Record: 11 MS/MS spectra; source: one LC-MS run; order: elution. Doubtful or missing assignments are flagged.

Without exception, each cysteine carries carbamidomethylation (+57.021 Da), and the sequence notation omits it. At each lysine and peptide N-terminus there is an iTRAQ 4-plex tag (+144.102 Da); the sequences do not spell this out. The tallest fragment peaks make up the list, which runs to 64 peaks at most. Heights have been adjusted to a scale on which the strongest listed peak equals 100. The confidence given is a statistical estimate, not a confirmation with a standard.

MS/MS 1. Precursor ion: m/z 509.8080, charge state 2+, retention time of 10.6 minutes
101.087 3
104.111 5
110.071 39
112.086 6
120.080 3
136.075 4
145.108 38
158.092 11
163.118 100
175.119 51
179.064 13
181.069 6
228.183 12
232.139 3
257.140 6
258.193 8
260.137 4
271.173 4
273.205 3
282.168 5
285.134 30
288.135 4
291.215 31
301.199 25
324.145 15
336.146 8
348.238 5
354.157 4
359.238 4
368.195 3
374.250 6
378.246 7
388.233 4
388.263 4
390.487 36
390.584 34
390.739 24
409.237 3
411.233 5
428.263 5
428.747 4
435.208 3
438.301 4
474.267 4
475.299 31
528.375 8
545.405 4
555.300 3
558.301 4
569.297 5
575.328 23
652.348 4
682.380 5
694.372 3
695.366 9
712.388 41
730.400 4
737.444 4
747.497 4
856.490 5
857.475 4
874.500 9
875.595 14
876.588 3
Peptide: unknown

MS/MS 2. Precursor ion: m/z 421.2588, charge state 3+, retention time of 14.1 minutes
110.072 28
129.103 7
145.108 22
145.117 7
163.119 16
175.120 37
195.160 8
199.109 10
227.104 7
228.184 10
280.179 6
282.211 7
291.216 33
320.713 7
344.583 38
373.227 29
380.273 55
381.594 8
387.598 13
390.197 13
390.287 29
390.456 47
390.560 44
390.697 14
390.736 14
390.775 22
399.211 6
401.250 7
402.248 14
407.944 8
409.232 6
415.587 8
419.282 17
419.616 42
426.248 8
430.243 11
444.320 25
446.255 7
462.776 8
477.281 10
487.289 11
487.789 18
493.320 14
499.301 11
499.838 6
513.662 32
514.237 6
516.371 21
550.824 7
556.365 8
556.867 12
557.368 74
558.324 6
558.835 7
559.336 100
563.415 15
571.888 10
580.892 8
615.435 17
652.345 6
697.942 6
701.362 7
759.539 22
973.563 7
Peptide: unknown

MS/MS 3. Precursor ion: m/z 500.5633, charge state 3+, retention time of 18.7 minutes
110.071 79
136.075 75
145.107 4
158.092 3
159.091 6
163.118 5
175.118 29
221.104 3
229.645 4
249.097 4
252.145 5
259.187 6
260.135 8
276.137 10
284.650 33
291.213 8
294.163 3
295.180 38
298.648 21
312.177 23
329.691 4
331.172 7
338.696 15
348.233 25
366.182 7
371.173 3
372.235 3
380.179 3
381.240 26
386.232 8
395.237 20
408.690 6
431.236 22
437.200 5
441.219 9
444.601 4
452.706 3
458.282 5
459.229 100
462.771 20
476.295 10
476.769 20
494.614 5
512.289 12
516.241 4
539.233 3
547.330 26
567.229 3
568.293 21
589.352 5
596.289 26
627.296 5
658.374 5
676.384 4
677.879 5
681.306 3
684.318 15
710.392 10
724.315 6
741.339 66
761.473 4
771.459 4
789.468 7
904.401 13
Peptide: DAQHYGGWEHR
Reliability: probable
From protein: Neutral alpha-glucosidase AB (GANAB, Q14697)
Position in protein: 559-569
What each peak is:
110.071	imm(H)
136.075	imm(Y)
145.107	intact tag
158.092	y1-NH3
159.091	imm(W)
175.118	y1
260.135	b1
294.163	y2-H2O
298.648	b4 2+
312.177	y2
331.172	b2
371.173	y6 2+
380.179	b5 2+
408.690	b6 2+
431.236	a3
437.200	b7 2+
441.219	y3
452.706	y7 2+
459.229	b3
568.293	a4
596.289	b4
627.296	y4
684.318	y5
724.315	y6-NH3
741.339	y6
904.401	y7

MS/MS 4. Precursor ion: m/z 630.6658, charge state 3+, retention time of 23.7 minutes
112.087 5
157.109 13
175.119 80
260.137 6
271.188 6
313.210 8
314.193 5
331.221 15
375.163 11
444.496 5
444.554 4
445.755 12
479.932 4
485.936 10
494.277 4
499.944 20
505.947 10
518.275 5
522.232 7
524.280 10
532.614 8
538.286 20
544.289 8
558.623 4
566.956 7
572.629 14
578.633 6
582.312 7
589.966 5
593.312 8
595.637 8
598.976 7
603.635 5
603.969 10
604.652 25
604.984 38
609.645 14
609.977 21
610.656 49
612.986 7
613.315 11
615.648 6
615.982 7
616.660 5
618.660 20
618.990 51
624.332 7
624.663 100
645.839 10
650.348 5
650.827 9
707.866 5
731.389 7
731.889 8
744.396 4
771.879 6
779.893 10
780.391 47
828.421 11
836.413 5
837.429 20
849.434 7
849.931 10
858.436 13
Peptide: no reliable match

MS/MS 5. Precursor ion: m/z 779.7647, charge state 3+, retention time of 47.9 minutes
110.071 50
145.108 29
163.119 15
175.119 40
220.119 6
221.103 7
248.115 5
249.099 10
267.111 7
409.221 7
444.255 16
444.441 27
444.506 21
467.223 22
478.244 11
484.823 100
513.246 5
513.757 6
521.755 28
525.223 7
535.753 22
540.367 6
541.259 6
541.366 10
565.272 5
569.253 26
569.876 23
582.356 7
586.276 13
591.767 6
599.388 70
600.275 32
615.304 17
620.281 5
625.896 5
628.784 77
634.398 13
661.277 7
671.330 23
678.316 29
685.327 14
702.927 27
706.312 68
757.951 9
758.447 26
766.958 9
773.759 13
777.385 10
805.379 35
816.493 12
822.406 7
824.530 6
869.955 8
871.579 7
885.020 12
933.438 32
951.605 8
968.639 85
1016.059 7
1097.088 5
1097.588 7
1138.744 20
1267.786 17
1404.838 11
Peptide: YTCHVQHEGLPKPLTLR
Reliability: secure
What each peak is:
110.071	imm(H)
145.108	intact tag
175.119	y1
249.099	internal-HE-H2O
267.111	internal-HE
409.221	b2
467.223	b6 2+
484.823	y7 2+
525.223	internal-CHVQ
535.753	b7 2+
540.367	internal-GLPK
541.259	a3
541.366	y8 2+
569.253	b3
569.876	y9 2+
582.356	y5-NH3
599.388	y5
600.275	b8 2+
628.784	b9 2+
634.398	y10 2+
678.316	a4
685.327	b10 2+
702.927	y11 2+
706.312	b4
757.951	y12-H2O 2+
758.447	y12-NH3 2+
766.958	y12 2+
773.759	prec-H2O 3+
777.385	a5
805.379	b5
816.493	y13 2+
869.955	b12 2+
871.579	y6
885.020	y14 2+
933.438	b6
951.605	y7-NH3
968.639	y7
1138.744	y9
1267.786	y10
1404.838	y11

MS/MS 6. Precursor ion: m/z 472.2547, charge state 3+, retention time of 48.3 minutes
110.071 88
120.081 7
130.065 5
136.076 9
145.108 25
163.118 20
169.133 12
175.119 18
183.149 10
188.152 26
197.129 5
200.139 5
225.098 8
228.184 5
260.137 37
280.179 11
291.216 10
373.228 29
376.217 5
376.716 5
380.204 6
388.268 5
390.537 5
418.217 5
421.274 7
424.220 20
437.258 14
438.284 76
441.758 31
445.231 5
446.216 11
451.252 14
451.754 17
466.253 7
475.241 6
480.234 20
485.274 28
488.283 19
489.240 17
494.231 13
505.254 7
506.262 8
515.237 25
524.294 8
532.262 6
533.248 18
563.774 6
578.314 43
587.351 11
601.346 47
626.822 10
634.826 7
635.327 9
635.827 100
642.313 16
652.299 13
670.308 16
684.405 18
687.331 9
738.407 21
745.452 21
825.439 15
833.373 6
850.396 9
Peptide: unidentified

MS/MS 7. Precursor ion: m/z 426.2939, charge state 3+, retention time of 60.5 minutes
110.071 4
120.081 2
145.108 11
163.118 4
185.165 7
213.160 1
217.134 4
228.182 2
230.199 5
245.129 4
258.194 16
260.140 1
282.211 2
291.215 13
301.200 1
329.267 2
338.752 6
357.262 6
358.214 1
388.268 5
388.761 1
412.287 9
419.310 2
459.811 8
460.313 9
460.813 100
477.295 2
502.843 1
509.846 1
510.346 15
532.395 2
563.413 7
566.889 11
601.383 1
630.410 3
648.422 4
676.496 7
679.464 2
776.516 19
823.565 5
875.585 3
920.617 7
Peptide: LVPFLKK
Reliability: secure
What each peak is:
120.081	imm(F)
145.108	intact tag
217.134	internal-PF-CO
230.199	a1
245.129	internal-PF
258.194	b1
282.211	y2 2+
291.215	y1
329.267	a2
338.752	y3 2+
357.262	b2
358.214	internal-PFL
412.287	y4 2+
460.813	y5 2+
510.346	y6 2+
563.413	y2
601.383	b4
630.410	internal-PFLK
676.496	y3
823.565	y4
920.617	y5

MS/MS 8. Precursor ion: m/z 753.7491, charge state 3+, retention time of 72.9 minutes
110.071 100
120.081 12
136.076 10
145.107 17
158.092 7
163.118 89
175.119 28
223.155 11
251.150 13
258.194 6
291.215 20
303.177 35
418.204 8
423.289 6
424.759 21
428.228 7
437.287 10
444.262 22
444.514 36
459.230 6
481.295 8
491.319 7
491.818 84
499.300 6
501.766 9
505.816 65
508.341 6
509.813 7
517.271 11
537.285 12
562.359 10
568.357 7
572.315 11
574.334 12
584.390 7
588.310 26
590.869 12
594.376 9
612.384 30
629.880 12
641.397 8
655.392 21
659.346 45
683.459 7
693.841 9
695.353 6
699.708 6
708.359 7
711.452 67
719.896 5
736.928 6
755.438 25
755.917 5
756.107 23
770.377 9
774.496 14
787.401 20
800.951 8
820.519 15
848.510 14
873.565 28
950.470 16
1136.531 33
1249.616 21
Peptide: not identified

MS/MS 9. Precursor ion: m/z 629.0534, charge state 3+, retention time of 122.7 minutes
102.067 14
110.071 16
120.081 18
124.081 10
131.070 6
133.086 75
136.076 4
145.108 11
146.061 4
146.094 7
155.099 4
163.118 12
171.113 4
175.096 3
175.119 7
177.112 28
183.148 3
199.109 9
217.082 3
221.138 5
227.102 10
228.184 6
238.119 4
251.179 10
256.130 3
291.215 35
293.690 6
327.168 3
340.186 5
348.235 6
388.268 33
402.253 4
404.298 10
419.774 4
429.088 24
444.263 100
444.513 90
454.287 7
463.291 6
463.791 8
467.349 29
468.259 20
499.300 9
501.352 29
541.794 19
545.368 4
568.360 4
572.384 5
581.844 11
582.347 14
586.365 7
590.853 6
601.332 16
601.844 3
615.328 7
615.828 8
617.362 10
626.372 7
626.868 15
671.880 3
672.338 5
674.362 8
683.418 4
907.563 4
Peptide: unassigned

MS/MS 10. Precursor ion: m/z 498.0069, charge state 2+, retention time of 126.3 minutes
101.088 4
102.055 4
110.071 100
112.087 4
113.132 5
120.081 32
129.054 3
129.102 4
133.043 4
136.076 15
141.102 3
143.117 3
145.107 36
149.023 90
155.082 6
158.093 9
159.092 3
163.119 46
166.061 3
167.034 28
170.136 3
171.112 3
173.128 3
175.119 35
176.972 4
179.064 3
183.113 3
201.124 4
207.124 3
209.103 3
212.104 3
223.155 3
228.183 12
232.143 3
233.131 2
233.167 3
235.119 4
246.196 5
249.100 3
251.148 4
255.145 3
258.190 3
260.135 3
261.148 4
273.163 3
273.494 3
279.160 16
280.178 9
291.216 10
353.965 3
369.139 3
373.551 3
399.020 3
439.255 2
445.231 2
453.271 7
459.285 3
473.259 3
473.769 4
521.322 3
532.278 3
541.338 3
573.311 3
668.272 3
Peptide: not identified

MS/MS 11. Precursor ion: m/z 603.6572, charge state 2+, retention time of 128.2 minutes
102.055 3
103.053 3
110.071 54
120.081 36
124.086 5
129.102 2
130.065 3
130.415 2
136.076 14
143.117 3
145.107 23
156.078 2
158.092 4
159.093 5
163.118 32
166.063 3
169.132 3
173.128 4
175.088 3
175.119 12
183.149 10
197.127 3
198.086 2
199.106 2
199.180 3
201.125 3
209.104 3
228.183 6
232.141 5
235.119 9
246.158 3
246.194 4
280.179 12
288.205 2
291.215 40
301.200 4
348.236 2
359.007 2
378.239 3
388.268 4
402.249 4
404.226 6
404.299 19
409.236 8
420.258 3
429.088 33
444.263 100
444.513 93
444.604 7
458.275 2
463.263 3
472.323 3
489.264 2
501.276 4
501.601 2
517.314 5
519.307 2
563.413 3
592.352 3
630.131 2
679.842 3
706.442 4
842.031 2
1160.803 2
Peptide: not identified

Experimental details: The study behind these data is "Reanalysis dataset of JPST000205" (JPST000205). Sample: Homo sapiens. Conditions of this sample: strain: HCT116; material: cells; health: colorectal cancer; itraq mix: metastatic clone (116, 117) vs non-metastatic parent clone (114, 115). The digest was prepared with trypsin. Mass spectrometer: LTQ Orbitrap Velos.